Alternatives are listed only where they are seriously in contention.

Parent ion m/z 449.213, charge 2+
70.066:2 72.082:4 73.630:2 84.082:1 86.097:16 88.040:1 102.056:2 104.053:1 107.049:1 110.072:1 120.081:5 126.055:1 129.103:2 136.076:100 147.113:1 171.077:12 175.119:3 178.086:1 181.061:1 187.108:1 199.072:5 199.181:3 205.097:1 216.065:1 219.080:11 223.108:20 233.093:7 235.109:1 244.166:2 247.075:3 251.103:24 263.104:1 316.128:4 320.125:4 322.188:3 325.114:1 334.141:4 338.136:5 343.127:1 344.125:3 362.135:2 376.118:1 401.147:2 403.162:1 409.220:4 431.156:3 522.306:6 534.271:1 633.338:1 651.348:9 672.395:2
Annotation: y(1) +R (175.119); y(2) +F (322.188); y(3) +S (409.220); y(4) +I (522.306); y(5) +E (651.348); b(2) +DM (247.075); b(3) +E (376.118); y(5)-H2O (633.338); a(1) (88.040); a(2) (219.080); imm(L/I) (86.097); imm(E) (102.056); imm(M) (104.053); imm(F) (120.081)
Putative IDs:
  DMEISFR (near certain)
Modifications: none
Bond coverage: 5 of 6
Source protein: DDB1- and CUL4-associated factor 1 (Dcaf1, Q80TR8)
Position in protein: 235-241
Species: Mus musculus
Observed mass: 896.411 Da
Order taken from the database: D1-M2

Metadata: Taxonomy: Mus musculus. Protease used: trypsin. Spectra from Q Exactive Plus, fragmentation method HCD.